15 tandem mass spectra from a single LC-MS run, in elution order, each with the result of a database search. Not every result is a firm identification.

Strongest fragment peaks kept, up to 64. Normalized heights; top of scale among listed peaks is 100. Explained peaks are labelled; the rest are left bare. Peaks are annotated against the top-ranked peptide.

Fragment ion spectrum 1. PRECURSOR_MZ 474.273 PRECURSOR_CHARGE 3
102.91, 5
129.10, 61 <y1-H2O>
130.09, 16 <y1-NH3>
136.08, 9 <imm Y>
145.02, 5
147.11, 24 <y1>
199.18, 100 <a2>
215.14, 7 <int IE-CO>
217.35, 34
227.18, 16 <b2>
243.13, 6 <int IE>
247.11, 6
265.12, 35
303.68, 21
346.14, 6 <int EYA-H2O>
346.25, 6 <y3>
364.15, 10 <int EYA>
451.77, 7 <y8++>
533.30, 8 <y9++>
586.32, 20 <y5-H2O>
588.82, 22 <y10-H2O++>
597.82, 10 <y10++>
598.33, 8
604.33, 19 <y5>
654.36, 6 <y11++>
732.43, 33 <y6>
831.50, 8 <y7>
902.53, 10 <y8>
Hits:
#1 LIEYAVKEEAKK: 99%
Elemental formula: C65H109N15O20
Monoisotopic mass: 1419.7973 Da
Explained intensity: 78%
Cleavages seen: 9 of 11
Taxon: Streptococcus mutans

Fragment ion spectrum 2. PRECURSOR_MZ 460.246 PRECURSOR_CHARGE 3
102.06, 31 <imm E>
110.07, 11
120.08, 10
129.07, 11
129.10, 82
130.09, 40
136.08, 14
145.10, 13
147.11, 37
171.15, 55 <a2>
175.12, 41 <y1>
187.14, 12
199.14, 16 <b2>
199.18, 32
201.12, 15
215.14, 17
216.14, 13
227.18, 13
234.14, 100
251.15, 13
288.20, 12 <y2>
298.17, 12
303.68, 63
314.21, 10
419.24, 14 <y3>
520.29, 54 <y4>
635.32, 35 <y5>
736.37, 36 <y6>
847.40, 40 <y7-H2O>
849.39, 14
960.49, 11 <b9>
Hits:
#1 VVTTLETDTMLR: 99%
Elemental formula: C58H103N15O21S
Monoisotopic mass: 1377.7174 Da
Explained intensity: 39%
Cleavages seen: 7 of 11
Taxon: Streptococcus mutans

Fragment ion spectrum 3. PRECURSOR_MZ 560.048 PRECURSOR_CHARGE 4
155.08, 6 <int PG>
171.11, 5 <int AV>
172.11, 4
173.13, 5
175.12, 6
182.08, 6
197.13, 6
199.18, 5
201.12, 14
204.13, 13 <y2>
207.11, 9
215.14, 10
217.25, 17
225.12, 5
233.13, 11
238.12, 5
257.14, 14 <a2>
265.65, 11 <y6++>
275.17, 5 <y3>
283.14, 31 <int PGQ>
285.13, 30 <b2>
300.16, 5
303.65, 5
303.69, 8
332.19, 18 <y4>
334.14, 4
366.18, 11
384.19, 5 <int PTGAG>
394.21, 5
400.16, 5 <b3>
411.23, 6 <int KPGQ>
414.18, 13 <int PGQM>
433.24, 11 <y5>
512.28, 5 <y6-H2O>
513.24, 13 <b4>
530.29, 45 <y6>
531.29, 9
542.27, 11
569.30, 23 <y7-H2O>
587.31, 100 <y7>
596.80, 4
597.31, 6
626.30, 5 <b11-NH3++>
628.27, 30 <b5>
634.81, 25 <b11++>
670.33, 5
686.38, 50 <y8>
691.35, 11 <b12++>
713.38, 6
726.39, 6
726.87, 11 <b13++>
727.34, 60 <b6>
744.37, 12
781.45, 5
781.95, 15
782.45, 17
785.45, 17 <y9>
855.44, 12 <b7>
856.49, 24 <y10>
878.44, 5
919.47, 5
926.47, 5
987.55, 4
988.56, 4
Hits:
#1 HFDLDVKPGQMIAVVGPTGAGK: 99%
Elemental formula: C100H161N27O29S
Monoisotopic mass: 2236.1674 Da
Explained intensity: 70%
Cleavages seen: 16 of 21
Taxon: Streptococcus mutans

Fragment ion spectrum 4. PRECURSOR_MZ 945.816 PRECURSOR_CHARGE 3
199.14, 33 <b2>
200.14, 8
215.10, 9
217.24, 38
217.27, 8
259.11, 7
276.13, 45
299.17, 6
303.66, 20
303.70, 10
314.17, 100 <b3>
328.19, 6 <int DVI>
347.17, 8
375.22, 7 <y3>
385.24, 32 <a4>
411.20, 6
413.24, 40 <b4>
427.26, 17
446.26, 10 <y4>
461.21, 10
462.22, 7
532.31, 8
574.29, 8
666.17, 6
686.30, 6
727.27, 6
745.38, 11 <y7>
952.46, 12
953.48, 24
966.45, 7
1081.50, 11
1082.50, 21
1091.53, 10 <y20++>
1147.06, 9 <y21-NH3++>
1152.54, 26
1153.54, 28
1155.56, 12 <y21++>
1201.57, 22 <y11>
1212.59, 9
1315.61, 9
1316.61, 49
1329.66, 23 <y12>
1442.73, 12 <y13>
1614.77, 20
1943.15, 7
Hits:
#1 VVDVIQSYSDSSIIKNNLDNNAAVEK: 90%
Elemental formula: C121H199N33O45
Monoisotopic mass: 2834.4298 Da
Explained intensity: 42%
Cleavages seen: 11 of 25
Taxon: Streptococcus mutans

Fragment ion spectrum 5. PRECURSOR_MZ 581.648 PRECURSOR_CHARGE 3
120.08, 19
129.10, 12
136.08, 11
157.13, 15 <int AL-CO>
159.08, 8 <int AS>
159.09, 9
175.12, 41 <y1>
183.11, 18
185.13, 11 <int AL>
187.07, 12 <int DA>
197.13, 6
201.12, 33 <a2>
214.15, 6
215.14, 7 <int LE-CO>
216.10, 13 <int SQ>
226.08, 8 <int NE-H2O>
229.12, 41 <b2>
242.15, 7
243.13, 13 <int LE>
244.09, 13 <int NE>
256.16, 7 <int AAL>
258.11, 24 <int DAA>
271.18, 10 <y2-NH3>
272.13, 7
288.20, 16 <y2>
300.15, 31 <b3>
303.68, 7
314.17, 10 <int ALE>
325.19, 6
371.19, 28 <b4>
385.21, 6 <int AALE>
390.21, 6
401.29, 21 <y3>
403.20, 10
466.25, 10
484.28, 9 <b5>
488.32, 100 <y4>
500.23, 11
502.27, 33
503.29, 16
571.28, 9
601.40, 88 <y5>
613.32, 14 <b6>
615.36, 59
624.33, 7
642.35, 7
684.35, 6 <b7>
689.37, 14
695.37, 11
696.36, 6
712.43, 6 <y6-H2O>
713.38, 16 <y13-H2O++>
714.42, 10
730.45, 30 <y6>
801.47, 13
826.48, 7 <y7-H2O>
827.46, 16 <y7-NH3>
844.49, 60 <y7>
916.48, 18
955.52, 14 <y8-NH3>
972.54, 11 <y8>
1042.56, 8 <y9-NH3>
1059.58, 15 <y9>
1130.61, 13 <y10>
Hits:
#1 LDAALEASQNELSLIR: 99%
Elemental formula: C74H127N21O27
Monoisotopic mass: 1741.9210 Da
Explained intensity: 69%
Cleavages seen: 14 of 15
Taxon: Streptococcus mutans

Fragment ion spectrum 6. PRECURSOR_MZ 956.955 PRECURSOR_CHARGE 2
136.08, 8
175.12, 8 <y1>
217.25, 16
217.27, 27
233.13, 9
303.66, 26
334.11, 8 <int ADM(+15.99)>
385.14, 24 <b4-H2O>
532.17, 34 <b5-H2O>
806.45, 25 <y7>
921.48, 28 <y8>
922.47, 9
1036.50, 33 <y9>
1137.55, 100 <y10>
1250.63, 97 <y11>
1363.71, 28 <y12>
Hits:
#1 ESADM(+15.99)ILTDDNFASIVR: 90%
Elemental formula: C80H129N21O31S
Monoisotopic mass: 1911.8884 Da
Explained intensity: 80%
Cleavages seen: 7 of 16
Taxon: Streptococcus mutans

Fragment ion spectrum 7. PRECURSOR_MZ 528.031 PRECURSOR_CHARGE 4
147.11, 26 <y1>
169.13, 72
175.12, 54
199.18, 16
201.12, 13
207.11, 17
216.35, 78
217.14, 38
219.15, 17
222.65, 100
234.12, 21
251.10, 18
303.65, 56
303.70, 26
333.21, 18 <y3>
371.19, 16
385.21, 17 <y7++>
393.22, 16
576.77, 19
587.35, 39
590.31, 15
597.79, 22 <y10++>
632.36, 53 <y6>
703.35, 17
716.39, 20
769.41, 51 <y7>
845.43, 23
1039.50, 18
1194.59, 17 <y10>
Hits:
#1 VKDVINFVDYFHALDSVK: 90%
Elemental formula: C99H149N23O28
Monoisotopic mass: 2108.0942 Da
Explained intensity: 22%
Cleavages seen: 5 of 17
Taxon: Streptococcus mutans

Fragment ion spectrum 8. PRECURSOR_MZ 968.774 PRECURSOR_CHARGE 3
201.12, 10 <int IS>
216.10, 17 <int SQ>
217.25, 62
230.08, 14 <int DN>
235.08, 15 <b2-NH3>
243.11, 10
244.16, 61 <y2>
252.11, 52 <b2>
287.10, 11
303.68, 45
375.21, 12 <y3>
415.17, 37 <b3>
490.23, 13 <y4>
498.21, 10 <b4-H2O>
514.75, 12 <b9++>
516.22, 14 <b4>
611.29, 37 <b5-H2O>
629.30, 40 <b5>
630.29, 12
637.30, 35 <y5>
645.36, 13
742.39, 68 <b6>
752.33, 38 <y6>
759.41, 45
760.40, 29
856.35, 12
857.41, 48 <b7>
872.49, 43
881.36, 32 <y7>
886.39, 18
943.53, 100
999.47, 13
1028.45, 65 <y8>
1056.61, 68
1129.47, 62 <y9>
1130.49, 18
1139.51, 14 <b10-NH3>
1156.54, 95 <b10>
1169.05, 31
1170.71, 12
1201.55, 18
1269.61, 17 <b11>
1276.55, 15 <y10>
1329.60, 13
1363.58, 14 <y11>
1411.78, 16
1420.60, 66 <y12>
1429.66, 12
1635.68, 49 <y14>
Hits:
#1 NHYTLLDNGQISQGSFTFEDFDMPK: 99%
Elemental formula: C129H186N32O43S
Monoisotopic mass: 2903.3072 Da
Explained intensity: 62%
Cleavages seen: 20 of 24
Taxon: Streptococcus mutans

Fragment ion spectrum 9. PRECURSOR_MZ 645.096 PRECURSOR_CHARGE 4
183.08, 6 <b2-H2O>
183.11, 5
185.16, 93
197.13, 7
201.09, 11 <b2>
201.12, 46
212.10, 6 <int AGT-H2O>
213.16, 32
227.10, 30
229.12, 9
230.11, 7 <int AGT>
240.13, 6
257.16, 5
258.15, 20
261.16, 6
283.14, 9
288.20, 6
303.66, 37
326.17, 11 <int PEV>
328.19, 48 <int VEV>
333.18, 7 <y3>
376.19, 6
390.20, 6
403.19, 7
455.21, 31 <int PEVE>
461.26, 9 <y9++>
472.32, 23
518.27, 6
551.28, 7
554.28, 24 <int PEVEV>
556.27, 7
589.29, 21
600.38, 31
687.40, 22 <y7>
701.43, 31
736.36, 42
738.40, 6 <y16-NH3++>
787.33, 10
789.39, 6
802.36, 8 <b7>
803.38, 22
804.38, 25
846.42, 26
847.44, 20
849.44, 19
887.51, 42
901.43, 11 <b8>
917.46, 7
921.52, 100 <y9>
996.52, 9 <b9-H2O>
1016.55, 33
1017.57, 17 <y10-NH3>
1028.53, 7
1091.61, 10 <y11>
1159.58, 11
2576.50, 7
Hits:
#1 EAFPEVEVIAGTATAGIPHGAIIADK: 90%
Elemental formula: C116H185N29O37
Monoisotopic mass: 2576.3486 Da
Explained intensity: 32%
Cleavages seen: 7 of 25
Taxon: Streptococcus mutans

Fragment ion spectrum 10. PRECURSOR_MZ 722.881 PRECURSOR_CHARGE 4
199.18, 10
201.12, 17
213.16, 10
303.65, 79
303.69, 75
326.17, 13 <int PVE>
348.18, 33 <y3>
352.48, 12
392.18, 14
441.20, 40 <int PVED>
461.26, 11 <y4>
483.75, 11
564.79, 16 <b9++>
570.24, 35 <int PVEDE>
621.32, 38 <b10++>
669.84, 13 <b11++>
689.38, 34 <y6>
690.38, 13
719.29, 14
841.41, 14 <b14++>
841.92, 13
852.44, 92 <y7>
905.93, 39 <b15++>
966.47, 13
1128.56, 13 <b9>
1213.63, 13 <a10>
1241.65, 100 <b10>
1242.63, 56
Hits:
#1 VFRDPVHNYIPVEDELIYDLINSK: 90%
Elemental formula: C133H202N32O40
Monoisotopic mass: 2887.4756 Da
Explained intensity: 60%
Cleavages seen: 9 of 23
Taxon: Streptococcus mutans

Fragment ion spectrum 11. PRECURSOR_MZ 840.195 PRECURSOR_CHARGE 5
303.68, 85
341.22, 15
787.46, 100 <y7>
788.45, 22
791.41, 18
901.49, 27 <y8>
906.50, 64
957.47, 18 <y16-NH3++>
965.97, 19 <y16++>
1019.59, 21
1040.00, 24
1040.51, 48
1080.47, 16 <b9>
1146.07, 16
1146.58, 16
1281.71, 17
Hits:
#1 LDMDEEIAYIKEQMGDNSAIAQEEEKEWNPTTVELK: 60%

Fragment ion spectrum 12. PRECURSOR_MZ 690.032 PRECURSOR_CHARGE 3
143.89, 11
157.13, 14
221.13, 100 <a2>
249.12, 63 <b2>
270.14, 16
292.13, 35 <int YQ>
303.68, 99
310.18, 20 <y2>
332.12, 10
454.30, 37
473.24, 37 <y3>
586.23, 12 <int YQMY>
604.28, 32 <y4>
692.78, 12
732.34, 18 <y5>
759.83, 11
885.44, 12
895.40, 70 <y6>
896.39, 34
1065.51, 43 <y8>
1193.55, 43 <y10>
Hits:
#1 TFILSSLLGAGLYQMYYK: 90%
Elemental formula: C99H150N20O26S
Monoisotopic mass: 2067.0751 Da
Explained intensity: 65%
Cleavages seen: 8 of 17
Taxon: Streptococcus mutans

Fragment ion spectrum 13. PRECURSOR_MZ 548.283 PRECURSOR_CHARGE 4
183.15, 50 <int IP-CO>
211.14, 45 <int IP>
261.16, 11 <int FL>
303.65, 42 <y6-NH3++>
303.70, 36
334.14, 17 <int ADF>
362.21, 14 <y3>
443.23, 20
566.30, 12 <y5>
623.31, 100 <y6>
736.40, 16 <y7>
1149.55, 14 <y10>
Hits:
#1 AAADFLEIPLYSYLGGFNTK: 90%
Elemental formula: C104H152N22O30
Monoisotopic mass: 2189.1045 Da
Explained intensity: 85%
Cleavages seen: 5 of 19
Taxon: Streptococcus mutans

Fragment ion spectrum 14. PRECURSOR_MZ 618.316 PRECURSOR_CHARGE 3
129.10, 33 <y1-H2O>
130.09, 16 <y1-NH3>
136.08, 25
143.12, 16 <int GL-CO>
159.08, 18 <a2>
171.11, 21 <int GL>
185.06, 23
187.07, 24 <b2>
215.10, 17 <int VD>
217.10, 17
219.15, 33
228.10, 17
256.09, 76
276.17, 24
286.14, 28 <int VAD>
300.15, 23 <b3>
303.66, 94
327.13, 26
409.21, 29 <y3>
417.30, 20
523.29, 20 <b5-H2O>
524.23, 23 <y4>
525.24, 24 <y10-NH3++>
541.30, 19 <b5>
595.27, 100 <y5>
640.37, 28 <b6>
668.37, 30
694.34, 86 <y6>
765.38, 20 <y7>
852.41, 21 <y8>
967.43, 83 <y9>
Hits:
#1 EGLLQVFVDSAVADFDK: 99%
Elemental formula: C84H129N19O28
Monoisotopic mass: 1851.9254 Da
Explained intensity: 63%
Cleavages seen: 11 of 16
Taxon: Streptococcus mutans

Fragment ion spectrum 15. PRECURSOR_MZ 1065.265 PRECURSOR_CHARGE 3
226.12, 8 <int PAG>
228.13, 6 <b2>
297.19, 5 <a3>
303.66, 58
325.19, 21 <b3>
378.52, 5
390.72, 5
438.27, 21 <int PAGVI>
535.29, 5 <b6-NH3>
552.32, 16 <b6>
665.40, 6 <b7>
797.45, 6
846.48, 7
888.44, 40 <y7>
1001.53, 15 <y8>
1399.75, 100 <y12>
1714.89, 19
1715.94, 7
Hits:
#1 INPAGVIPVIFASSITTIPSTILPFFQHGR: 90%
Elemental formula: C151H237N37O39
Monoisotopic mass: 3192.7699 Da
Explained intensity: 70%
Cleavages seen: 7 of 29
Taxon: Streptococcus mutans

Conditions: Derived from Streptococcus mutans serotype C. Recorded for this sample: material: cytoplasmic membrane; medium: Terleckyj defined medium; genotype: wild type. The protein sample was treated with trypsin for digestion. The instrument used was Q Exactive HF.